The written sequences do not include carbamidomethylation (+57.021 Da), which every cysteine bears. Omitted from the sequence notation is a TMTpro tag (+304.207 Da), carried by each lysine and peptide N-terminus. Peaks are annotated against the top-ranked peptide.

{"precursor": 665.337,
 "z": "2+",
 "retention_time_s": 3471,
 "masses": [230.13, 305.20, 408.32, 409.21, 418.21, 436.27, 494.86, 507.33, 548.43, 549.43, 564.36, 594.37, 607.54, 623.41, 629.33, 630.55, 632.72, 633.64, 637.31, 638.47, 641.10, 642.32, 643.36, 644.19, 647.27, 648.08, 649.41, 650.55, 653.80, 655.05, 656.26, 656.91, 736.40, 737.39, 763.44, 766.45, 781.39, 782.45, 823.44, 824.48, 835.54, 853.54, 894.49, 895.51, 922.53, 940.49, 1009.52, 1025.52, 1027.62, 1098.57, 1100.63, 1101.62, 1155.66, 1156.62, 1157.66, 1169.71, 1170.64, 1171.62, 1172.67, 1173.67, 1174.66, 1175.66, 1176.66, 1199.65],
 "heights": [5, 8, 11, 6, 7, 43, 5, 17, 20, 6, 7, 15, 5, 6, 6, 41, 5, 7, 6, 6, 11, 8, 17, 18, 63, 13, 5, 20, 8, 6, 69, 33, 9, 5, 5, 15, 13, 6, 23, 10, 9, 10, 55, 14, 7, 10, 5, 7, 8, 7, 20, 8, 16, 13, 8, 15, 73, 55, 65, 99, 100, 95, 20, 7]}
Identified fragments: 408.32 [a1], 436.27 [b1], 507.33 [b2], 564.36 [y5], 594.37 [b3], 637.31 [a4], 656.26 [parent-H2O²⁺], 736.40 [y7], 737.39 [y7 M+1], 766.45 [b5], 823.44 [y8], 824.48 [y8 M+1], 835.54 [b6-H2O], 853.54 [b6], 894.49 [y9], 895.51 [y9 M+1], 922.53 [b7-H2O], 940.49 [b7], 1009.52 [b8-H2O], 1027.62 [b8], 1155.66 [b9], 1156.62 [b9 M+1]
Suggested sequence: MASATSSSQR (0.99)
Molecular formula: C46[13C]7H93N15[15N]2O20S
Bonds covered: 8 of 9
Measured neutral mass: 1328.659 Da
Residues the ladder does not order: A4-T5

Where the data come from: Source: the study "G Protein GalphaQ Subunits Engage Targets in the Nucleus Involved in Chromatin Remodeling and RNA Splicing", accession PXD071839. Organism of origin: Homo sapiens. Conditions of this sample: strain: HEK293A; material: cells; extract: streptavidin pulldown of biotinylated proteins; multiplexed conditions: Galphaq(Q209L)-TurboID, Galphaq(wild type)-TurboID, TurboID-CaaX control. Proteolysis was carried out with trypsin. Spectra were recorded on Orbitrap Fusion using CID fragmentation. Low-resolution MS/MS; allow 0.5 m/z on fragment masses.